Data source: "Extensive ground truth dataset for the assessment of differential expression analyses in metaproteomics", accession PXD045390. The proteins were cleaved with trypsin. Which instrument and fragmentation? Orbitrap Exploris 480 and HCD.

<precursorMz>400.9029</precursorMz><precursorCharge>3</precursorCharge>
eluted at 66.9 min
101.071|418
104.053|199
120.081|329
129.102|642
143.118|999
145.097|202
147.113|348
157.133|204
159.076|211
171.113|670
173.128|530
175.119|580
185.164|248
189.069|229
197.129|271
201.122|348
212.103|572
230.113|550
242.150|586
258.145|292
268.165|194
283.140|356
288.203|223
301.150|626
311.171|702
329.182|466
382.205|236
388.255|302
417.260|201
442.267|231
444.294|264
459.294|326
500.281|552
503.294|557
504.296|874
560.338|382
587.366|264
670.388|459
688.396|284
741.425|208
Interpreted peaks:
101.07  imm Q
129.10  y1-H2O
147.11  y1
173.13  a2
201.12  b2
212.10  GAT-H2O internal
230.11  GAT internal
258.15  y2-NH3
301.15  AGAT internal
311.17  SIQ-H2O internal
329.18  SIQ internal
388.26  y3
442.27  b4
459.29  y4
560.34  y5
670.39  y7-H2O
688.40  y7
741.43  y8-H2O
Shortlist:
  LSIQAGATALQK [85%]
  LSQIAGATALQK [10%]
PTMs: none
Calculated mass: 1199.6874 Da
Bond coverage: 7 of 11
Order not fixed by the main ion series: L1-S2, I3-Q4, G6-A7, L10-Q11